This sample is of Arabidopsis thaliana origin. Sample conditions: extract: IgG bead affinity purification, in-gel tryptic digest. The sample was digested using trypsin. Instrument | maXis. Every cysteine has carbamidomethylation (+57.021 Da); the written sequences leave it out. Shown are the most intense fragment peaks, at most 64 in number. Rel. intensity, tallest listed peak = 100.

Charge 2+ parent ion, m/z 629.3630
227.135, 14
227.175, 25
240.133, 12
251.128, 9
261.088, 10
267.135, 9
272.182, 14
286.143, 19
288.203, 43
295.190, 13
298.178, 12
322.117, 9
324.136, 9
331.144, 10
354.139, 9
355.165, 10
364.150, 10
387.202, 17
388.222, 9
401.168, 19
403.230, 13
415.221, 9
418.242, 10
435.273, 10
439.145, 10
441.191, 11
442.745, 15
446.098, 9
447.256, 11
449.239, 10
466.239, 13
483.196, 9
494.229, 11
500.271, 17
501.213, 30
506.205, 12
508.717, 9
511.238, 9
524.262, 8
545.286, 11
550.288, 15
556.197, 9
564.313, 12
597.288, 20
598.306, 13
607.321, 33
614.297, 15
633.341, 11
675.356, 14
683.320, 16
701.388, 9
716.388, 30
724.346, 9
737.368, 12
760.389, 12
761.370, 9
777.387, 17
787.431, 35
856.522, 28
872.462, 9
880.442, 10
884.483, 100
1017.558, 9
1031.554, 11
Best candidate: LLFPAALEDIR, probability 99%
PTMs: none; Precursor mass error: -1.1 ppm; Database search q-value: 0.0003; Neutral mass: 1256.711 Da; Order taken from the database: A6-E8, I10-R11
Peak labels: [(227.175, "b2+"), (240.133, "internal PAA"), (288.203, "y2+"), (387.202, "internal FPAA"), (403.230, "y3+"), (442.745, "y8++"), (564.313, "y10-NH3++"), (597.288, "internal PAALED"), (716.388, "y6+"), (787.431, "y7+"), (884.483, "y8+"), (1031.554, "y9+")]